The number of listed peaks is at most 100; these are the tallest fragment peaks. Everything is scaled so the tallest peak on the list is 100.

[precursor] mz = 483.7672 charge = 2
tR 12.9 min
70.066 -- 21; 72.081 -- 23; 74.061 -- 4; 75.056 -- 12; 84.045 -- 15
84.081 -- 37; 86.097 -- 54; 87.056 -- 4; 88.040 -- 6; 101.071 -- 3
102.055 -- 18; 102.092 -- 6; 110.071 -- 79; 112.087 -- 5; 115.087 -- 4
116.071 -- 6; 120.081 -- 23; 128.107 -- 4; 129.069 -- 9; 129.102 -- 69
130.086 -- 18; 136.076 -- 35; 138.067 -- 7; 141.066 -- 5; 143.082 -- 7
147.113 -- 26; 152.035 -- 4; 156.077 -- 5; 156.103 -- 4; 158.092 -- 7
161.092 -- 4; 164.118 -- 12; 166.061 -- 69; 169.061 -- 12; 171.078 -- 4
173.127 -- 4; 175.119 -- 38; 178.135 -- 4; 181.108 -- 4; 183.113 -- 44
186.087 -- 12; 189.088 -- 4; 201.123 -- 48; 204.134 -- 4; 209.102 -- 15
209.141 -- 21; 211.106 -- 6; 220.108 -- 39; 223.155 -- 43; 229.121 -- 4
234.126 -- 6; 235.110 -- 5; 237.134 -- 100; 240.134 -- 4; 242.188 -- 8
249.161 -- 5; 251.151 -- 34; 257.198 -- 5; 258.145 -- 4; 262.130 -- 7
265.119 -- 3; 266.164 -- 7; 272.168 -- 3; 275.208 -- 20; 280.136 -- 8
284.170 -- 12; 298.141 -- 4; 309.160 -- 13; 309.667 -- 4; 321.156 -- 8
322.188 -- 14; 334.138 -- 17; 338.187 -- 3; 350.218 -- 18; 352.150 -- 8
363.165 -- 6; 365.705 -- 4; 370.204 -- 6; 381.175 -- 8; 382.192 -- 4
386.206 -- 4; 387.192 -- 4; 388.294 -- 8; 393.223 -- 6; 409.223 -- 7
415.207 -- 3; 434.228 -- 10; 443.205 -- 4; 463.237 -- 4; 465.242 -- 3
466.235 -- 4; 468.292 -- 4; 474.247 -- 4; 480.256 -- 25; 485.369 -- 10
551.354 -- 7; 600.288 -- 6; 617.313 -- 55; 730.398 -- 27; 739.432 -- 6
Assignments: imm(V) at 72.081, imm(L/I) at 86.097, imm(H) at 110.071, imm(R-NH3) at 112.087, imm(Y) at 136.076, y1-NH3 at 158.092, y1 at 175.119, a2 at 209.141, b2 at 237.134, y5++ at 309.160, y2-NH3 at 321.156, internal IHA at 322.188, y2 at 338.187, b3 at 350.218, y6++ at 365.705, internal IHAA at 393.223, y3 at 409.223, y7++ at 434.228, internal HAAY at 443.205, y4 at 480.256, y5-NH3 at 600.288, y5 at 617.313, y6 at 730.398
Best hit: VHIHAAYR (confident, 99%)
Chemical formula: C44H67N15O10 | Calculated monoisotopic mass: 965.5195 Da | Precursor error: +0.3 ppm | Intensity explained: 38% | Bonds covered: 7 of 7 | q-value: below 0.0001 | Protein match: Basigin (Bsg, P18572) | Protein's organism: Mus musculus | Stretches of unproven order: none

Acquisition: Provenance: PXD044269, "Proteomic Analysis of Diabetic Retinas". The sample originates from Mus musculus. The protease used was trypsin. The instrument was LTQ Orbitrap Velos, and the fragmentation method was HCD.